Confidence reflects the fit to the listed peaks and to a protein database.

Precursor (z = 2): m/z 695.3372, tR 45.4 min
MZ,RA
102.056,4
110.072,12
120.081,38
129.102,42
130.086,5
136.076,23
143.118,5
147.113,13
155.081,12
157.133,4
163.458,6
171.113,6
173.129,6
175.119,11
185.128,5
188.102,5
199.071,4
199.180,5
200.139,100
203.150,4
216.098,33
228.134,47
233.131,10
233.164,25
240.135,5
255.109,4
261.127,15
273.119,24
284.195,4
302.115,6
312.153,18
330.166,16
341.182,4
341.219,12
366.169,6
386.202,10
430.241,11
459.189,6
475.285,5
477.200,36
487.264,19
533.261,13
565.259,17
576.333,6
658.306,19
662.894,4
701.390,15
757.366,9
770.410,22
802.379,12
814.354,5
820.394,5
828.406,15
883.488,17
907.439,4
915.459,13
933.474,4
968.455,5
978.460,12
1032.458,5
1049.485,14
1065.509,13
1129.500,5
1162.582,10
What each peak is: y1-H2O = 129.102 | immonium F = 120.081 | a2 = 233.164 | immonium Y = 136.076 | y6 = 658.306 | y11++ = 565.259 | y8 = 828.406 | y11-CH4SO++ = 533.261 | y11-CH4SO = 1065.509 | y1 = 147.113 | y7 = 757.366 | y10 = 1032.458 | y1-NH3 = 130.086 | y11 = 1129.500
Proposed peptide: FLPGM(+15.99)AVSYSSSK
Posterior probability: 0.99
Molecular formula: C62H96N14O20S
Theoretical neutral mass: 1388.6646 Da
Error: -3.4 ppm
Intensity explained: 28%

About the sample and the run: Taxonomy: Sus scrofa domesticus. Conditions of this sample: strain: primary endometrial cells; material: extracellular vesicles from cell culture medium; medium: DMEM without fetal bovine serum. The proteins underwent trypsin digestion. Data were collected on Q Exactive.